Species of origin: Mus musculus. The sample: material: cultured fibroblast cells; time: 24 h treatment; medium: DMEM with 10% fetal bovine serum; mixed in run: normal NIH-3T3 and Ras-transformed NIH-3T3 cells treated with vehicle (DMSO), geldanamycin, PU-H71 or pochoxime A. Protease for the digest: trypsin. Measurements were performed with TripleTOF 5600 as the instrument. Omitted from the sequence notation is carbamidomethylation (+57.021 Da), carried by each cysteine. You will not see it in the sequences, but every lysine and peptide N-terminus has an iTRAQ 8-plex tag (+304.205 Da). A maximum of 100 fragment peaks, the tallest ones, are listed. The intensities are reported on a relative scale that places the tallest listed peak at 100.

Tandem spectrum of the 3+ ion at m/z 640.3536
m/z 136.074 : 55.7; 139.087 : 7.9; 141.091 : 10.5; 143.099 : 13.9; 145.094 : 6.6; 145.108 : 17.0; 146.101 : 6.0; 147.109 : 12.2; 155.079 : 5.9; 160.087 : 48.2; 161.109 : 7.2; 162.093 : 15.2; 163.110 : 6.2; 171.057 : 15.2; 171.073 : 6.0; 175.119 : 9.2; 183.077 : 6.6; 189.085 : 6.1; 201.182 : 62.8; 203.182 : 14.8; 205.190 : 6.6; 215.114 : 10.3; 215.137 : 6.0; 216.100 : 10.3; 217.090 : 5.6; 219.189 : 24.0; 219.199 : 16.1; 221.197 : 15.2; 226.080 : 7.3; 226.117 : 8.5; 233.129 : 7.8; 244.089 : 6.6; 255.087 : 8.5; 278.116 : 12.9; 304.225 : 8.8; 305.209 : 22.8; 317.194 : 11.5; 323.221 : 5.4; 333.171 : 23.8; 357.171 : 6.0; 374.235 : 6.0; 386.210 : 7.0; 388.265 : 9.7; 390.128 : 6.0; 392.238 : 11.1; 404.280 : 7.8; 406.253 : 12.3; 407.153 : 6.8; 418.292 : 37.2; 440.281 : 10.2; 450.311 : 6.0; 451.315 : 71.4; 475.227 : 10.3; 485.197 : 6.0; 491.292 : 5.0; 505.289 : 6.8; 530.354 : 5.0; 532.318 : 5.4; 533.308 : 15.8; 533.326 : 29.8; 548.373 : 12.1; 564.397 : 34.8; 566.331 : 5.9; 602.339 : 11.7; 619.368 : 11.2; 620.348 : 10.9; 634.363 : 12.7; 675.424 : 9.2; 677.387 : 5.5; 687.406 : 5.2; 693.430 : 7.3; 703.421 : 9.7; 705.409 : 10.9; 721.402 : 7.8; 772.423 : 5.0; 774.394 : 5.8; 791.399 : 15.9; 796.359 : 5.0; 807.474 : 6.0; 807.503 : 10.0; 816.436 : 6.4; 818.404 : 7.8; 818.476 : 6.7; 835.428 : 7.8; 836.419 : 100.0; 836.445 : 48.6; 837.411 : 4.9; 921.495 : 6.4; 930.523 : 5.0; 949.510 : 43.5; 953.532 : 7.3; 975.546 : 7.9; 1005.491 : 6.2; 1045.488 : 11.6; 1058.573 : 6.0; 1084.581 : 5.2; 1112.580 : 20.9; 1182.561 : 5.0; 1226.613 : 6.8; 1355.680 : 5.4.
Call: LDSTDIYNELK (prob. 99%)
PTMs: only the fixed ones
Elemental formula: C71[13C]14H139N19[15N]2O28
Share of listed intensity explained: 40%
Protein: Tripeptidyl-peptidase 2 (Tpp2, Q64514)
Protein positions: 1049-1059
Measured neutral mass: 1918.039 Da
What each peak is: 136.074 = imm(Y), 305.209 = cleaved tag, 407.153 = internal-YNE, 418.292 = b_1, 451.315 = y_1, 533.308 = y_6-H2O++, 533.326 = b_2, 564.397 = y_2, 602.339 = b_3-H2O, 620.348 = b_3, 634.363 = precursor-H2O+++, 675.424 = y_3-H2O, 693.430 = y_3, 721.402 = b_4, 807.474 = y_4, 818.404 = b_5-H2O, 836.419 = b_5, 949.510 = b_6, 953.532 = y_5-NH3, 1084.581 = a_7, 1112.580 = b_7, 1226.613 = b_8, 1355.680 = b_9